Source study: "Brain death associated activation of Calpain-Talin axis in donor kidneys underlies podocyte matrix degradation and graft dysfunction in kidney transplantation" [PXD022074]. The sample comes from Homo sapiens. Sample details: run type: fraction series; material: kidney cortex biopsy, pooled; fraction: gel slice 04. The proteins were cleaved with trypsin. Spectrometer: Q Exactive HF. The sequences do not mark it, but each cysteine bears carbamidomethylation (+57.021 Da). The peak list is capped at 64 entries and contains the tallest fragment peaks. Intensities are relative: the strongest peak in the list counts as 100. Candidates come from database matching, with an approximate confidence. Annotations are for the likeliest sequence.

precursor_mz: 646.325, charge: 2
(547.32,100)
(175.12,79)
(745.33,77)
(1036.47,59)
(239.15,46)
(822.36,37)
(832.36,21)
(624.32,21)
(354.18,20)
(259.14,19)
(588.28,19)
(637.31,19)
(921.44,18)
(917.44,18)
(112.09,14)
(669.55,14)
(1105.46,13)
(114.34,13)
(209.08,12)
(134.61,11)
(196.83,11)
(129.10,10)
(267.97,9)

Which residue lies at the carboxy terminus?
R = arginine.

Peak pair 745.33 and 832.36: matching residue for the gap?
Gap of 87.03 observed, consistent with residue mass 87.03 for serine (S).

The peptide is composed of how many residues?
Length: 11 residues.

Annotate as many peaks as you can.
y1 +R 175.12
y5 547.32
y7 +CD 822.36
y8 +V 921.44
y9 +D 1036.47
b6 745.33
b7 +S 832.36
y2-NH3 259.14
y10-NH3++ 588.28
b2-NH3 239.15
b3-NH3 354.18
precursor-H2O++ 637.31
immonium R-NH3 112.09

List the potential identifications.
VRDVCDSIATR (0.99)

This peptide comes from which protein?
Unconventional myosin-VIIb (MYO7B, Q6PIF6), residues 1821 to 1831.